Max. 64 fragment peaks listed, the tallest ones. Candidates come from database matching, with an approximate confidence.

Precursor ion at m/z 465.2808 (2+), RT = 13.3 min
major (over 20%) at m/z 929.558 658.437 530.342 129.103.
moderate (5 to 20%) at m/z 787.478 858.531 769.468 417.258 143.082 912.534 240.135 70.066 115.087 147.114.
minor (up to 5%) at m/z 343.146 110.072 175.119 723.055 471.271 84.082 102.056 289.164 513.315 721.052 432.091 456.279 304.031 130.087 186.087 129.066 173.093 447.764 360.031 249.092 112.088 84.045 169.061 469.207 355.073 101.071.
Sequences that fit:
* AAEKLKNR: 0.99
Mass error: +1.8 ppm; Cleavages seen: 6 of 7; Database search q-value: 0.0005; Source protein: DNA replication licensing factor MCM5 (MCM5, P33992); Taxon: Homo sapiens; Stretches of unproven order: none
Assigned peaks:
y1: 175.119
y2: 289.164
y3: 417.258
y4: 530.342
y5: 658.437
y6: 787.478
b2: 143.082
y4-NH3: 513.315
y6-H2O: 769.468
a2: 115.087
parent-H2O++: 456.279
parent: 929.558
imm E-H2O: 84.045
imm K-NH3: 84.082
imm E: 102.056
imm R-NH3: 112.088

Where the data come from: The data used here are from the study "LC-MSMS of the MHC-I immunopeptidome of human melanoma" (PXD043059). Sample: Homo sapiens. Recorded for this sample: extract: MHC class I immunoprecipitated peptides. Was there a digestion step? No, the peptides were measured without protease treatment. Acquired on orbitrap.